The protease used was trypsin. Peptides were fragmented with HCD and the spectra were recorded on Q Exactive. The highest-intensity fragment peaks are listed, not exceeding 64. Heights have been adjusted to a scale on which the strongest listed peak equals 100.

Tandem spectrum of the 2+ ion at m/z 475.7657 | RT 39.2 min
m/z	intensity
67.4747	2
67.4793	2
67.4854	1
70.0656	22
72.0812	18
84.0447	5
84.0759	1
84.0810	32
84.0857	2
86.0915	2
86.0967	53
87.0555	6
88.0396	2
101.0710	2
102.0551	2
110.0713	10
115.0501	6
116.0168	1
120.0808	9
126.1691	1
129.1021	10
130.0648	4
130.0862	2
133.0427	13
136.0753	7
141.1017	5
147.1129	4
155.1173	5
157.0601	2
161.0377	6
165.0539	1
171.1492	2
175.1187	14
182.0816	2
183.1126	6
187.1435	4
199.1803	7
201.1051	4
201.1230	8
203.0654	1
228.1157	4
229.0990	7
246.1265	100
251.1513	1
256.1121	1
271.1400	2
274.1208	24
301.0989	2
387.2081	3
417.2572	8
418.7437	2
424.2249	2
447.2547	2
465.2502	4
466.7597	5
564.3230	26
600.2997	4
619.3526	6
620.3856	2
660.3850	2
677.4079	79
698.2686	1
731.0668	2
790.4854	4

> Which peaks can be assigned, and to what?
175.1187 → y1 +R
417.2572 → y2 +K(+114.04)
564.3230 → y3 +F
677.4079 → y4 +L
274.1208 → b3 +MAA
387.2081 → b4 +L
660.3850 → y4-NH3
256.1121 → b3-H2O
246.1265 → a3
466.7597 → prec-H2O^2
86.0967 → imm L/I
120.0808 → imm F

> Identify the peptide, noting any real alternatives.
MAALFK(+114.04)R, probability 85%